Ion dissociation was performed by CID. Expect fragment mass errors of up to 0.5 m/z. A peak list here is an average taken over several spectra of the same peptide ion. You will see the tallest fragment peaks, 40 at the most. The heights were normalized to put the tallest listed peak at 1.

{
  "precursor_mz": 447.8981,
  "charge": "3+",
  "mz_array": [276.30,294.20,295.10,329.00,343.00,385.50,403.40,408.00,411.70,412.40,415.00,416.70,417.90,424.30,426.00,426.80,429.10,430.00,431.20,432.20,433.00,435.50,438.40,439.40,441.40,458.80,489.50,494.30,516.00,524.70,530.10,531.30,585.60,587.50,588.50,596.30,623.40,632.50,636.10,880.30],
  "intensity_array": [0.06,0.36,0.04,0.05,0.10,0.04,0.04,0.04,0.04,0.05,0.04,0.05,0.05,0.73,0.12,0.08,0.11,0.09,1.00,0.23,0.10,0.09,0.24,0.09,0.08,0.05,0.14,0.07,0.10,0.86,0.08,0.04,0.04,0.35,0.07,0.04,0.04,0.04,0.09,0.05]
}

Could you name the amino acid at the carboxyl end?
Lysine (K)

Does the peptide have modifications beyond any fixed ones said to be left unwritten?
The answer is no.

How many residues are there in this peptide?
13 amino acid residues.

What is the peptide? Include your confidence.
APDAAGIIHSDFK
Estimated probability: 99%

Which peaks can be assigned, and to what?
{"y2": 294.20, "y9^2": 494.30, "y10^2": 530.10, "y11^2": 587.50, "y12^2": 636.10, "b5": 426.00, "b7": 596.30, "b11^2": 524.70, "b11-18^2": 516.00}

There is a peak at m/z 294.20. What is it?
The annotation at m/z 294.20 is y2, which stands for the last 2 residues (FK), charge 1+.

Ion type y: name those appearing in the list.
y2, y9, y10, y11 and y12.